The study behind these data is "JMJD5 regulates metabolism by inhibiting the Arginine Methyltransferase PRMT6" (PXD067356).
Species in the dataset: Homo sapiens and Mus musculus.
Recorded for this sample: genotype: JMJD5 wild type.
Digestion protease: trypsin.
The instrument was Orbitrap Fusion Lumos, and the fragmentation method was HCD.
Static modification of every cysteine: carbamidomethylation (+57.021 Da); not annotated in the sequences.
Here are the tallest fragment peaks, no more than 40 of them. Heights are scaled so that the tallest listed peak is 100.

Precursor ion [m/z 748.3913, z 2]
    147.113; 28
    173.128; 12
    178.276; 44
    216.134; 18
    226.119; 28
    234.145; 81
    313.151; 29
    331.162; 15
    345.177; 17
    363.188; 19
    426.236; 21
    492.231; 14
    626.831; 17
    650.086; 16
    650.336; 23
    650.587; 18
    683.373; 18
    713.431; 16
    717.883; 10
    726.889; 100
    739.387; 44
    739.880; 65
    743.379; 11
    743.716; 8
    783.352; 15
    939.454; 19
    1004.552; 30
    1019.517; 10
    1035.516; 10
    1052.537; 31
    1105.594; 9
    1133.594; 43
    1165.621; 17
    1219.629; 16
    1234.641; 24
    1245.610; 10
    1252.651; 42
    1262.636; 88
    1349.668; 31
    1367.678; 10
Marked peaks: 147.113 [y1]; 216.134 [a2]; 226.119 [b2-H2O]; 234.145 [y2]; 313.151 [b3-H2O]; 331.162 [b3]; 345.177 [y3-H2O]; 363.188 [y3]; 426.236 [b4-H2O]; 492.231 [y4]; 626.831 [y10^2+]; 683.373 [y11^2+]; 713.431 [b6]; 739.387 [precursor-H2O^2+]; 739.880 [precursor-NH3^2+]; 783.352 [y6]; 939.454 [y7]; 1004.552 [b8]; 1035.516 [y8-NH3]; 1052.537 [y8]; 1105.594 [a9]; 1133.594 [b9]; 1165.621 [y9]; 1234.641 [y10-H2O]; 1245.610 [b10-NH3]; 1252.651 [y10]; 1262.636 [b10]; 1349.668 [b11]
ID: [Carbamyl]-SISLLRYQEESK, 90%
PTMs: carbamylation on the N-terminus; Elemental formula: C64H106N18O23; Theoretical neutral mass: 1494.7678 Da; Matched intensity: 74%; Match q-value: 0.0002; Precursor neutral mass: 1494.768 Da